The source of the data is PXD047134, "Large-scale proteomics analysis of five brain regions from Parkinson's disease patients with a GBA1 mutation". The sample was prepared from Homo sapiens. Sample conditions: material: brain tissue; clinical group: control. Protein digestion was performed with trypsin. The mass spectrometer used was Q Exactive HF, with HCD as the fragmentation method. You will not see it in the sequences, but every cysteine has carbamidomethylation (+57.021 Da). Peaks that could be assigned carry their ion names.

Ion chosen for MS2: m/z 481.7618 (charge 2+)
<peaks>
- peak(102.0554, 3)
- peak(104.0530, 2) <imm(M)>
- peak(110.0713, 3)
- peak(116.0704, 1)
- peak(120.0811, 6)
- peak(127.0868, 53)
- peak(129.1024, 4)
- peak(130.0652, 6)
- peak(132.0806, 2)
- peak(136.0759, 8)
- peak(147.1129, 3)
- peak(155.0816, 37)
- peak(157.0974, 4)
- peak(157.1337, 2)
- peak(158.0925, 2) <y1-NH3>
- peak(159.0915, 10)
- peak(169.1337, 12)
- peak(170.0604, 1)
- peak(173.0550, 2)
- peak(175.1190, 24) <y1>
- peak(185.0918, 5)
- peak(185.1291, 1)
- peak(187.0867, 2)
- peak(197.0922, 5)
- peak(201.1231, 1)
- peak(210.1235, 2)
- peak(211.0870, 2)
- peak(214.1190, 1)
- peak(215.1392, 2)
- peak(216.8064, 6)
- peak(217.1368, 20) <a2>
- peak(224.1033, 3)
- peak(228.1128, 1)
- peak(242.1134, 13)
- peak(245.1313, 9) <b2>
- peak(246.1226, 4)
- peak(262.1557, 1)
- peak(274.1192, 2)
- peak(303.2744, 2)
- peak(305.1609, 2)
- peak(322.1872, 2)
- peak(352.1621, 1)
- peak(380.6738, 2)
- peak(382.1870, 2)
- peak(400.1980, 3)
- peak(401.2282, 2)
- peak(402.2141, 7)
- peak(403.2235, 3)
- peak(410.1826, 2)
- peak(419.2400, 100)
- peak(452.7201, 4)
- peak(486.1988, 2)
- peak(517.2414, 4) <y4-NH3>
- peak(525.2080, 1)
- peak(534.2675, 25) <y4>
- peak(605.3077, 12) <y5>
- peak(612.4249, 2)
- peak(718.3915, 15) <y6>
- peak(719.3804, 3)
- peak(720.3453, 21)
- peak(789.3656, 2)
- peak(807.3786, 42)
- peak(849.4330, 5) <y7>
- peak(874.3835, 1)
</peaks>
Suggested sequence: IMIAMLDR - 99%
Modified residues: none
Intensity explained: 22%
Cleavages seen: 5 of 7
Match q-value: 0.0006
Organism: Homo sapiens
Measured neutral mass: 961.509 Da
Residues the ladder does not order: M5-D7
Further peaks fit a co-eluting peptide: GPSWDPFR/2 at m/z 481.23, with b2 155.0816, b3 242.1134, y2 322.1872, y3 419.2400, y5 720.3453, y6 807.3786